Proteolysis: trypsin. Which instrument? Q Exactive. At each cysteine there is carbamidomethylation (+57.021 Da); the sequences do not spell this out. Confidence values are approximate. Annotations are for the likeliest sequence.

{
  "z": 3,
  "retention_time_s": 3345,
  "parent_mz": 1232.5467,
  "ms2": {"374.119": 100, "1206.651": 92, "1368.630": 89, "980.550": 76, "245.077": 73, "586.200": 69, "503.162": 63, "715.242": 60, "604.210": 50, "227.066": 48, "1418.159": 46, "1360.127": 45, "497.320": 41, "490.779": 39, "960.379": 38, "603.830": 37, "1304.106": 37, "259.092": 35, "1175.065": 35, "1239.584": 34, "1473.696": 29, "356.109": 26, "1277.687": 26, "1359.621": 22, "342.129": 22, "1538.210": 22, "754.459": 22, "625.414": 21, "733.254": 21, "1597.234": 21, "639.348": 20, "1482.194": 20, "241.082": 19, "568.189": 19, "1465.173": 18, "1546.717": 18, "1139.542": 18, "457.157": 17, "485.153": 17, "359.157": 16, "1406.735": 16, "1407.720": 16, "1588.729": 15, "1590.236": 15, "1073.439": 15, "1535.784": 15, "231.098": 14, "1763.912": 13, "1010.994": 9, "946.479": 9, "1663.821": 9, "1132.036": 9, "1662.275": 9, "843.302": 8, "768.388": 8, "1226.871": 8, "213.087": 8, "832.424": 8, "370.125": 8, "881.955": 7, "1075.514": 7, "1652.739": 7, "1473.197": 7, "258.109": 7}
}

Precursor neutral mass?
Neutral mass: 3694.618 Da; formula: (m/z − 1.00728) × 3.

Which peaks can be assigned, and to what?
497.320 = y4, 625.414 = y5, 754.459 = y6, 980.550 = y8, 490.779 = y8++, 1206.651 = y10, 603.830 = y10++, 1277.687 = y11, 639.348 = y11++, 1406.735 = y12, 1535.784 = y13, 768.388 = y13++, 1663.821 = y14, 832.424 = y14++, 881.955 = y15++, 946.479 = y16++, 1010.994 = y17++, 1075.514 = y18++, 1139.542 = y19++, 1175.065 = y20++, 1239.584 = y21++, 1304.106 = y22++, 1368.630 = y23++, 1418.159 = y24++, 1482.194 = y25++, 1546.717 = y26++, 1597.234 = y27++, 245.077 = b2, 374.119 = b3, 503.162 = b4, 604.210 = b5, 733.254 = b6, 960.379 = b8, 1359.621 = y23-H2O++, 1360.127 = y23-NH3++, 1473.197 = y25-H2O++, 1473.696 = y25-NH3++, 1538.210 = y26-NH3++, 1588.729 = y27-NH3++, 1652.739 = y28-H2O++, 227.066 = b2-H2O, 356.109 = b3-H2O, 485.153 = b4-H2O, 586.200 = b5-H2O, 715.242 = b6-H2O, 843.302 = b7-H2O, 1226.871 = p-NH3+++, 213.087 = internal-ET-H2O, 231.098 = internal-ET, 241.082 = internal-EE-H2O, 258.109 = internal-EQ, 259.092 = internal-EE, 359.157 = internal-TEQ

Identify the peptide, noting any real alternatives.
[Acetyl]-SDEETEQVEEEAQEEEVQEEAPEPEEKPRPK [99%]

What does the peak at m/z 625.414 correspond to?
At m/z 625.414: y5, corresponding to the last 5 residues (KPRPK), charge 1+.

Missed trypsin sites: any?
None present.

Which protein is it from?
Isoform B3e17 of Troponin T, fast skeletal muscle (Tnnt3, Q9QZ47-10), residues 2 to 32.

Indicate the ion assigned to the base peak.
m/z 374.119 = b3; the first 3 residues (SDE), charge 1+.